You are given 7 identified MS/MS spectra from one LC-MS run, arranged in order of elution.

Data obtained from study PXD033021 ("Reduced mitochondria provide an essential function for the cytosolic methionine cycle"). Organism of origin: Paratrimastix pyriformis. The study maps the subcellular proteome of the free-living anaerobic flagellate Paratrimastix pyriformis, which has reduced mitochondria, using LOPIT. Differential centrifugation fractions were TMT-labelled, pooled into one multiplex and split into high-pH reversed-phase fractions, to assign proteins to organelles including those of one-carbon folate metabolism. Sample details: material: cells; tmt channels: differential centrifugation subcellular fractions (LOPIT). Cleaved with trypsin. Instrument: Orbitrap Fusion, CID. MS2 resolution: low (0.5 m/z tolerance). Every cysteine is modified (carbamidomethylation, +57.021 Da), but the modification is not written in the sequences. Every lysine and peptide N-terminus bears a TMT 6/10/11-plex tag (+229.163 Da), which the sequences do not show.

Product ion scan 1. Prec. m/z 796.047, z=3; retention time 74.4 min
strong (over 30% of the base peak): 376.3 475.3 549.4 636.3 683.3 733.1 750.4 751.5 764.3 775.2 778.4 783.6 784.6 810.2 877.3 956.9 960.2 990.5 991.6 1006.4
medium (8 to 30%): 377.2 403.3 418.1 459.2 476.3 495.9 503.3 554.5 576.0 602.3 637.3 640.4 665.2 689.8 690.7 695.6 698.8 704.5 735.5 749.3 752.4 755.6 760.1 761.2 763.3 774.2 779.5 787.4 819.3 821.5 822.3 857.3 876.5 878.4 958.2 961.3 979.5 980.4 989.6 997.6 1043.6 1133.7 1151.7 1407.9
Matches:
1) ESDSTGAICEQGTAN(deam)CVK (confidence 0.95)
Fragment matches: y4 750.4, b8 990.5, y1 376.3, b13^2 783.6, b12^2 733.1, b8+i 991.6, b17^2 1006.4, y2 475.3, a6 778.4, y4+i 751.5, b7 877.3, y5 821.5, y1+i 377.2, y7 979.5, y8^2 554.5, b8^2 495.9, b10^2 640.4, b9^2 576.0, y10-H2O^2 689.8, y5+i 822.3, y11^2 755.6, y10^2 698.8, b7+i 878.4, y2+i 476.3, b15^2 876.5, y7+i 980.4, b11^2 704.5, b5 749.3, y13^2 or b14^2 819.3

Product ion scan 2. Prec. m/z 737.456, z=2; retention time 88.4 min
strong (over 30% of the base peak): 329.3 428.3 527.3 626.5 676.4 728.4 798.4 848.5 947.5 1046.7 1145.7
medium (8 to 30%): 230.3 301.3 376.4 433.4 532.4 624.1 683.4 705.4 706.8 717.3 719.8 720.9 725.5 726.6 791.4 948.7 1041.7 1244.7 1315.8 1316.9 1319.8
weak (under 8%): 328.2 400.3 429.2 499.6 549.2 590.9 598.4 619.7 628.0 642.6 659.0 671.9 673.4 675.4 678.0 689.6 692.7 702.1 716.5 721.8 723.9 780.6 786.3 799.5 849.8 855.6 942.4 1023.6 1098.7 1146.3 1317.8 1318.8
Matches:
1) VVVVGN(deam)GSVGK (confidence 0.99)
Fragment matches: y5 676.4, b6 798.4, y7 848.5, b4 626.5, b3 527.3, y10 1145.7, y8 947.5, precursor-H2O^2 728.4, y9 1046.7, b1 329.3, b2 428.3, y2 433.4, y1 376.4, b9 1041.7, a1 301.3, y6 791.4, y3 532.4, b5 683.4, y8+i 948.7, b8 942.4, a2 400.3, b6+i 799.5, b10 1098.7, b6-H2O 780.6, b2+i 429.2, a4 598.4, a3 499.6, b9-H2O 1023.6, b7 855.6

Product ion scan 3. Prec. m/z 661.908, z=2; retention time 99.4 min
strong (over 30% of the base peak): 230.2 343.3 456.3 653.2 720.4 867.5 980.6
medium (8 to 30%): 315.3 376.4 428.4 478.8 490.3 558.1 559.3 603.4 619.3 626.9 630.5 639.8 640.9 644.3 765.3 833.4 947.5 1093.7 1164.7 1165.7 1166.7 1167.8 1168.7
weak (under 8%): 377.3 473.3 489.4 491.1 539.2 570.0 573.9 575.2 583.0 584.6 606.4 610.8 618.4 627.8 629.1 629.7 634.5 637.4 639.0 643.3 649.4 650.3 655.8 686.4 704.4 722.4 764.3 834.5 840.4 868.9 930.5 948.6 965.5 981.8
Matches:
1) LIFTQ(deam)NK (confidence 0.98)
Fragment matches: precursor-H2O^2 653.2, y5 867.5, y6 980.6, b1 343.3, y4 720.4, b2 456.3, b3 603.4, y1 376.4, y2 490.3, b5 833.4, y3 619.3, a1 315.3, a2 428.4, b6 947.5, b4 704.4, b6-NH3 930.5, y2-NH3 473.3, y1+i 377.3, b6+i 948.6, b4-H2O 686.4, b5+i 834.5

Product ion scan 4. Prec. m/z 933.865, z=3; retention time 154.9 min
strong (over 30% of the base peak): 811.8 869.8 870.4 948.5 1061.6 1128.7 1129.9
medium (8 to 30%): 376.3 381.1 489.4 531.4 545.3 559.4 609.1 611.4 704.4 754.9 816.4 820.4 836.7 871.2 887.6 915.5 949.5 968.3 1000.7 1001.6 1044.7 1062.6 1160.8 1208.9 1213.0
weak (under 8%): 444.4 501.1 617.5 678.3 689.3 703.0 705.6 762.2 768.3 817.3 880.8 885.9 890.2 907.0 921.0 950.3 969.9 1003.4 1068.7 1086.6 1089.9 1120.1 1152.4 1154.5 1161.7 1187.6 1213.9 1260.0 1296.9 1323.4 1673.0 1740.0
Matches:
1) SASDLLALQPAETLVIN(deam)ESQLK (confidence 0.90)
Fragment matches: b14-H2O^2 811.8, b9 1128.7, y6 948.5, b15^2 869.8, b9+i 1129.9, y7 1061.6, b8 1000.7, y6+i 949.5, y7+i 1062.6, y4 704.4, y8 1160.8, b8+i 1001.6, b7 887.6, b14^2 820.4, y13^2 836.7, y2 489.4, y7^2 531.4, y1 376.3, b21^2 1213.0, b6 816.4, b13-H2O^2 754.9, y7-NH3 1044.7, y4+i 705.6, y3 617.5, y8+i 1161.7, b6+i 817.3, b11 1296.9

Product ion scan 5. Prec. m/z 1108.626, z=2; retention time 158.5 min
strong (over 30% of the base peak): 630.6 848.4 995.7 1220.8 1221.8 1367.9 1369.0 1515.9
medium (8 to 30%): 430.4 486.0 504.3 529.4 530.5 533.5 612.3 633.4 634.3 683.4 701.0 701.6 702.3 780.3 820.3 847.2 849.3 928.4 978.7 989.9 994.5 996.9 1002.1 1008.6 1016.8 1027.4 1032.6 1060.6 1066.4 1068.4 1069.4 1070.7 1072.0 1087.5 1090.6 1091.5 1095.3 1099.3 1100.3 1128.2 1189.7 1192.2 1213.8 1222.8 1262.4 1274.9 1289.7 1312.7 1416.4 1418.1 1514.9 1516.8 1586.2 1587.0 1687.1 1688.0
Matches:
1) TVVTAFFPETLFEQK as its M+1 isotope (confidence 0.99)
Fragment matches: y8 1220.8, b7 995.7, b6 848.4, b4 630.6, y9 1367.9, b5 701.6, b6+i 849.3, y10 1514.9, precursor-H2O^2 1099.3, b7+i 996.9, y12 1687.1, b2 430.4, b3 529.4, y3 633.4

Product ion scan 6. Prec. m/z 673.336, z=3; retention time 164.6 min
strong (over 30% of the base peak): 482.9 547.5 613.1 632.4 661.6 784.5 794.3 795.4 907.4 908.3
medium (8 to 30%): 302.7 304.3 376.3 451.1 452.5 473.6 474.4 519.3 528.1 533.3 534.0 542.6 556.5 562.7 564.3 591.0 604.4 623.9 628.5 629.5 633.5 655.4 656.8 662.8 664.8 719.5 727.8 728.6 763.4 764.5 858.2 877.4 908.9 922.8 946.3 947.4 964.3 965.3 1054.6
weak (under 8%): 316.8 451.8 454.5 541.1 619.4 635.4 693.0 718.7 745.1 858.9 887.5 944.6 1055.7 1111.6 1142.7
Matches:
1) AM(ox)AIMNSFIN(deam)DIFER (confidence 0.95)
Fragment matches: b8-H2O^2 547.5, y6 794.3, y7 907.4, b7^2 482.9, b9^2 613.1, b12^2 784.5, b4 632.4, y7+i 908.3, y6+i 795.4, b8^2 556.5, y3 451.1, b5 763.4, y10^2 628.5, b3 519.3, b4+i 633.5, y4 564.3, b7 964.3, b11^2 727.8, y8 1054.6, b6 877.4, b5+i 764.5, b7+i 965.3, b13^2 858.2, y10-H2O^2 619.4, y7^2 454.5, b11-H2O^2 718.7, y8+i 1055.7, b8 1111.6

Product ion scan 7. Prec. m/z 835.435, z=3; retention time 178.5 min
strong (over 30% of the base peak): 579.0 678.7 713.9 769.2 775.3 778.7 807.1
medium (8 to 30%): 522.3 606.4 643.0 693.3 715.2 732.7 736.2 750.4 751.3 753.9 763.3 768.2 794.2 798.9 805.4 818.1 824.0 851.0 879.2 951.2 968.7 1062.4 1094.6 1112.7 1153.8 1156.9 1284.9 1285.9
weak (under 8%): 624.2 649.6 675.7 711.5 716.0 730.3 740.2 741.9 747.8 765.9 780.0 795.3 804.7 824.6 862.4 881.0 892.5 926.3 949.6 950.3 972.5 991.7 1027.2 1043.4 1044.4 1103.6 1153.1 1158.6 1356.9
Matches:
1) LGEWEQAIQAAEGSPALAATVY (confidence 0.90)
Fragment matches: b11^2 713.9, b12-H2O^2 769.2, b10^2 678.7, b12^2 778.7, b13^2 807.1, b8^2 579.0, b20^2 1112.7, b9^2 643.0, y8 805.4, b9 1284.9, b19^2 1062.4, b20-H2O^2 1103.6, y10 949.6, b7 1043.4, y9 892.5, b7+i 1044.4, b6 972.5, b21-H2O^2 1153.1